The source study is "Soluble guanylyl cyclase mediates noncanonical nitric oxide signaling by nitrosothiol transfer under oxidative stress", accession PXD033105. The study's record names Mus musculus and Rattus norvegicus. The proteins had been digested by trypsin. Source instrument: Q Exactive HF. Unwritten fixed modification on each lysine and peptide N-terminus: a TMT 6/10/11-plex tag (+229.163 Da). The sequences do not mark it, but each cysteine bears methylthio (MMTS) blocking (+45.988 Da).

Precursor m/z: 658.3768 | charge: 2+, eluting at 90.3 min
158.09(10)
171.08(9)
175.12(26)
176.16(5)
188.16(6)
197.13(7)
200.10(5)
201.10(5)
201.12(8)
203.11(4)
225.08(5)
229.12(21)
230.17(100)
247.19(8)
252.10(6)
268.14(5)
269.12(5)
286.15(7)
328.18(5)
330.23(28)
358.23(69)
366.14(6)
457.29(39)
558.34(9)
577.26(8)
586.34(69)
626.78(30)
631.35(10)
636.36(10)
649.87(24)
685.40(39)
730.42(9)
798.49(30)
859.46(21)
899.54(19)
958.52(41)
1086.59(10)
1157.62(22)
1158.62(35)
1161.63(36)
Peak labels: 158.09 y1-NH3 | 175.12 y1 | 201.12 internal VE-CO | 229.12 internal VE | 230.17 whole tag | 286.15 y2-NH3 | 328.18 internal VEV | 330.23 a1 | 358.23 b1 | 457.29 b2 | 558.34 a3 | 586.34 b3 | 631.35 y5 | 649.87 precursor-NH3²⁺ | 685.40 b4 | 730.42 y6 | 798.49 b5 | 859.46 y7 | 899.54 b6 | 958.52 y8
Match: QVEVLTNQR
How sure: 99%
Modified residues: only the fixed ones; Molecular formula: C53[13C]4H99N16[15N]O18; Calculated monoisotopic mass: 1314.7459 Da; Mass error: -5.2 ppm; Bonds covered: 7 of 8; Precursor neutral mass: 1314.739 Da